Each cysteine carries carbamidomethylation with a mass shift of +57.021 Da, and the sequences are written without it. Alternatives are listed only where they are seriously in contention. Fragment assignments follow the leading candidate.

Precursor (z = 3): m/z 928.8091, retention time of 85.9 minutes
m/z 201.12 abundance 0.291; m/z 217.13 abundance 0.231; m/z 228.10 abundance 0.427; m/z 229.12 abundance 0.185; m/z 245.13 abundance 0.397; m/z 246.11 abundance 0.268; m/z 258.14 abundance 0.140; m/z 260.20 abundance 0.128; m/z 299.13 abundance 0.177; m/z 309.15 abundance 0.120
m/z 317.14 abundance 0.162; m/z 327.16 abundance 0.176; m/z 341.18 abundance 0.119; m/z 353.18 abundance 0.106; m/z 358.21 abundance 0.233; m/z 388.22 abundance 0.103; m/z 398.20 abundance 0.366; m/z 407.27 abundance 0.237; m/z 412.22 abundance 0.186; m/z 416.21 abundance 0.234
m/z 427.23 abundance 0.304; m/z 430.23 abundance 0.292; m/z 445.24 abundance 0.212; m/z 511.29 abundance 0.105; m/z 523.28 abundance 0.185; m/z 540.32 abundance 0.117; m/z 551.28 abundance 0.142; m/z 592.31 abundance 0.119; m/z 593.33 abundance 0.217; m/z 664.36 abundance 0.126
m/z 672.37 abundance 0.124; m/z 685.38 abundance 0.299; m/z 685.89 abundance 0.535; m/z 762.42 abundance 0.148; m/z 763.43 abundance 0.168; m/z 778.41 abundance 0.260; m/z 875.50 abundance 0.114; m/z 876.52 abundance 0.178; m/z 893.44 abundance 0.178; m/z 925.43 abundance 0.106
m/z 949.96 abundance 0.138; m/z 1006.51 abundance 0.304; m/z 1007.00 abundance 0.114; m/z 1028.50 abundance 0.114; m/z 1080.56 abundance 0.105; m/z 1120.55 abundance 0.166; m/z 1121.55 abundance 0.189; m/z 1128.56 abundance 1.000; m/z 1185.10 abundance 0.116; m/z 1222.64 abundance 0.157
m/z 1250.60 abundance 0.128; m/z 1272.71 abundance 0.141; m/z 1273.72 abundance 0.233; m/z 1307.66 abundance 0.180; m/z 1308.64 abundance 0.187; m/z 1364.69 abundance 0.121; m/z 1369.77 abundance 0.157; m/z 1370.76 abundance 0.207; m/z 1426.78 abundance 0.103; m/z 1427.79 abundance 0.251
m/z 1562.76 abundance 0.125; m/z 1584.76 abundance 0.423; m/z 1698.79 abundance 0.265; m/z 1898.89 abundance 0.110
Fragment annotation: nothing assigned
Sequence: unidentified
Observed mass: 2783.405 Da

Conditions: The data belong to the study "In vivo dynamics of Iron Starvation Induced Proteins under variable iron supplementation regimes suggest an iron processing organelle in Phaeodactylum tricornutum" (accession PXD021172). Sample from Phaeodactylum tricornutum. Experimental condition: material: cells. Digest: trypsin. Data acquired on Q Exactive Plus.